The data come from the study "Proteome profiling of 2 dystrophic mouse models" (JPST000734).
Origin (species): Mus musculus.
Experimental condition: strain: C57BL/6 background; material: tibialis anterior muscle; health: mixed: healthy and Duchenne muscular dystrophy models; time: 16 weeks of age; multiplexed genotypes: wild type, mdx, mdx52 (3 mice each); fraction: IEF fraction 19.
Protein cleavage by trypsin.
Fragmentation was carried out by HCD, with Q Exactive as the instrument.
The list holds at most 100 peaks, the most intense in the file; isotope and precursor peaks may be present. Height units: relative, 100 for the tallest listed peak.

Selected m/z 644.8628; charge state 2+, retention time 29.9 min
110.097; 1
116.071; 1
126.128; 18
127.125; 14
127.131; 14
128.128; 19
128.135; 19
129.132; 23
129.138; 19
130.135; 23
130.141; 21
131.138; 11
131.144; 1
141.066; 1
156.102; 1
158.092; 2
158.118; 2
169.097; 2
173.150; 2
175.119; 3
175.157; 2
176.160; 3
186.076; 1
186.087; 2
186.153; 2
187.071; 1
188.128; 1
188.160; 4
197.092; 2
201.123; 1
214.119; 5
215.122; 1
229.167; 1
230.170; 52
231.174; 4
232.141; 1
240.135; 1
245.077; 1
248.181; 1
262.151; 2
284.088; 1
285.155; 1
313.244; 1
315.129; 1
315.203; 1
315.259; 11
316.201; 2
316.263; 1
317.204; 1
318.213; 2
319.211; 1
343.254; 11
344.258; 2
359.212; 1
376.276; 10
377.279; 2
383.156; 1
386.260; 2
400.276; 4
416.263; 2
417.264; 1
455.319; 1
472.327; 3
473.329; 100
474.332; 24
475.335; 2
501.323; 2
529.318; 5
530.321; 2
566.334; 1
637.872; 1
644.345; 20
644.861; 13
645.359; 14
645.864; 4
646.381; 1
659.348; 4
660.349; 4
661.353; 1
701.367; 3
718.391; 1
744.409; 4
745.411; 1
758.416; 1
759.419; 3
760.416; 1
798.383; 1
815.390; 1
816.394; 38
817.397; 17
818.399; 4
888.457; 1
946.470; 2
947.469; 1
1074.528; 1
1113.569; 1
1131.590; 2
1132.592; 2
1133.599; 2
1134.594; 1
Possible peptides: {"(tmt)-IGEDGDPK(tmt)": "very high, 98%"}
Elemental formula: C50[13C]8H95N11[15N]2O19
Theoretical neutral mass: 1287.7076 Da
Precursor error: +2.7 ppm
Share of listed intensity explained: 81%
Precursor neutral mass: 1287.711 Da
Stretches of unproven order: D4-G5
Fragment ions: tag reporter at 126.13; tag reporter at 127.13; tag reporter at 127.13; tag reporter at 128.13; tag reporter at 128.14; tag reporter at 129.13; tag reporter at 129.14; tag reporter at 130.14; tag reporter at 130.14; tag reporter at 131.14; tag reporter at 131.14; GE internal at 187.07; tag ion at 230.17; tag ion M+1 at 231.17; ED internal at 245.08; a_1 at 315.26; a_1 M+1 at 316.26; b_1 at 343.25; b_1 M+1 at 344.26; y_1 at 376.28; y_1 M+1 at 377.28; b_2 at 400.28; y_2-H2O at 455.32; y_2 at 473.33; y_2 M+1 at 474.33; y_2 M+2 at 475.34; a_3 at 501.32; b_3 at 529.32; b_3 M+1 at 530.32; precursor++ at 644.86; precursor++ M+1 at 645.36; precursor++ M+2 at 645.86; b_5 at 701.37; b_6-H2O at 798.38; b_6 at 816.39; b_6 M+1 at 817.40; b_6 M+2 at 818.40; y_7 at 946.47; y_7 M+1 at 947.47